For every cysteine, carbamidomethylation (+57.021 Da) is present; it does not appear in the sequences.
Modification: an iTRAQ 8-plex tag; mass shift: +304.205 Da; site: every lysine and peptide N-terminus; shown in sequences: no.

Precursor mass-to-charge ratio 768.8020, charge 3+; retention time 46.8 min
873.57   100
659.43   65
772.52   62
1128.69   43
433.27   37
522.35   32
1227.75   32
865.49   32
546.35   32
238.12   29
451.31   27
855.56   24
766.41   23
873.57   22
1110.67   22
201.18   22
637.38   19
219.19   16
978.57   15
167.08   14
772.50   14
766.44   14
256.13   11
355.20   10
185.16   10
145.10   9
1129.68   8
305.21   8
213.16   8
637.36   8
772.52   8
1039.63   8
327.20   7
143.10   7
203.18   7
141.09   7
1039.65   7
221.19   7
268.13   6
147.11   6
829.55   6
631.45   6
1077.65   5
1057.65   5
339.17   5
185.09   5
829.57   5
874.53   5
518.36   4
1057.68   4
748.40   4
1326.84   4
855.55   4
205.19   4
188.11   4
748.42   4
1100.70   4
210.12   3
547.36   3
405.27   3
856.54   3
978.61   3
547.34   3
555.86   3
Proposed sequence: QLLLTPSAVVIVEDAK
Confidence: 99%
Other possibilities: -
Mass error: -3.6 ppm
Protein's organism: Mus musculus
Observed mass: 2303.384 Da
Matched peaks:
873.57   100 "b5"
659.43   65 "b3"
772.52   62 "b4"
1128.69   43 "b8"
433.27   37 "b1"
522.35   32 "y2"
1227.75   32 "b9"
865.49   32 "y5"
546.35   32 "b2"
238.12   29 "int PSA-H2O"
451.31   27 "y1"
855.56   24 "b5-H2O"
766.41   23 "y4"
873.57   22 "?"
1110.67   22 "b8-H2O"
201.18   22 "?"
637.38   19 "y3"
219.19   16 "?"
978.57   15 "y6"
167.08   14 "int PS-H2O"
772.50   14 "?"
766.44   14 "?"
256.13   11 "int PSA"
355.20   10 "int PSAV"
185.16   10 "int VI-CO"
145.10   9 "?"
1129.68   8 "?"
305.21   8 "intact tag"
213.16   8 "int VI"
637.36   8 "?"
772.52   8 "?"
1039.63   8 "?"
327.20   7 "?"
143.10   7 "?"
203.18   7 "?"
141.09   7 "?"
1039.65   7 "b7-H2O"
221.19   7 "?"
268.13   6 "?"
147.11   6 "?"
829.55   6 "?"
631.45   6 "a3"
1077.65   5 "y7"
1057.65   5 "b7"
339.17   5 "?"
185.09   5 "int PS"
829.57   5 "?"
874.53   5 "?"
518.36   4 "a2"
1057.68   4 "?"
748.40   4 "?"
1326.84   4 "b10"
855.55   4 "?"
205.19   4 "?"
188.11   4 "?"
748.42   4 "y4-H2O"
1100.70   4 "a8"
210.12   3 "?"
547.36   3 "?"
405.27   3 "a1"
856.54   3 "b5-NH3"
978.61   3 "?"
547.34   3 "?"
555.86   3 "?"

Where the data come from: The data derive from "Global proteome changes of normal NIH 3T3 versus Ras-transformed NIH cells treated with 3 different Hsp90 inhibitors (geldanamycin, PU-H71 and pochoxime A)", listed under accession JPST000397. The sample is from Mus musculus. Experimental condition: material: cultured fibroblast cells; time: 24 h treatment; medium: DMEM with 10% fetal bovine serum; mixed in run: normal NIH-3T3 and Ras-transformed NIH-3T3 cells treated with vehicle (DMSO), geldanamycin, PU-H71 or pochoxime A. Proteins were proteolysed with trypsin. What were the spectra measured on? TripleTOF 5600.